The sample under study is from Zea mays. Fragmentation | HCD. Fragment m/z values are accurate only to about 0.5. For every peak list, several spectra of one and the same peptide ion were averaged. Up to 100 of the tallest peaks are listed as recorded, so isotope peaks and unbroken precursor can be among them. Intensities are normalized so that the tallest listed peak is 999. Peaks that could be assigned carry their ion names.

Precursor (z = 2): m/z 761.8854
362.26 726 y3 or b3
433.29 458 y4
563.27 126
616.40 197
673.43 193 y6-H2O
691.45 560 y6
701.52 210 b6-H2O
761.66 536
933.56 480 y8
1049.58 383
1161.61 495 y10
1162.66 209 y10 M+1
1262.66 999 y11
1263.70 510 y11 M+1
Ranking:
#1 IFTLDELEEATNK	0.99
Modifications: none
Elemental formula: C67H107N15O25
Matched intensity: 80%
Backbone bonds with an ion: 5 of 12
Residues whose order the peaks leave open: I1-F2, L4-D5, E6-L7, A10-K13